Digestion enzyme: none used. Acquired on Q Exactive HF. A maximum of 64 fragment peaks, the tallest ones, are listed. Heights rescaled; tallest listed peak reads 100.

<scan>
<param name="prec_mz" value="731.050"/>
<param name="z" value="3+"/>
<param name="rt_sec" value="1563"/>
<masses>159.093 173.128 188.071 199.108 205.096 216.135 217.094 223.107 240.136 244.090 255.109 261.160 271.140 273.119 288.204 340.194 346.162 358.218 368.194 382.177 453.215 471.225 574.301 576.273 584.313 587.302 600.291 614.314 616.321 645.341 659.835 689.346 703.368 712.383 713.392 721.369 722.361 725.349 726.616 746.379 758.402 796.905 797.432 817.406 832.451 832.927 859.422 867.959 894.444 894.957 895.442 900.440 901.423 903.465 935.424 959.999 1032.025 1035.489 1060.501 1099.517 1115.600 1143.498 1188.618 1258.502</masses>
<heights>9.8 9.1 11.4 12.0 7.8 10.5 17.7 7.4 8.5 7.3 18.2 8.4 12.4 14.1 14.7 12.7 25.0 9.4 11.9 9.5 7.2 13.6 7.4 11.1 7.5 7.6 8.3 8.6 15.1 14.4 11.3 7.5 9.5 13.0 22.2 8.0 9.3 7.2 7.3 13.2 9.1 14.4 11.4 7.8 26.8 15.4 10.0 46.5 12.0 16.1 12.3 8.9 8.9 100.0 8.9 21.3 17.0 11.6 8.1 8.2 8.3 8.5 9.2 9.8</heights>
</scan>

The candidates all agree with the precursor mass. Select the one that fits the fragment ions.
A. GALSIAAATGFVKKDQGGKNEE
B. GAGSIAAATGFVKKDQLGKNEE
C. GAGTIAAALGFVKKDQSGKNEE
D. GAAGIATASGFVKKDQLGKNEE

Answer: B
b and y ion matches: 3 for A, 12 for B, 2 for C and 6 for D.

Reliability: firm
Peak identities: {"255.109": "b4-18", "273.119": "b4", "368.194": "b5-18", "576.273": "y5", "689.346": "y6", "746.379": "y13^2", "796.905": "y14^2", "817.406": "y7", "832.451": "y15^2", "867.959": "y16^2", "894.957": "y17-17^2", "903.465": "y17^2", "959.999": "y18^2", "1032.025": "y20^2", "1188.618": "y10"}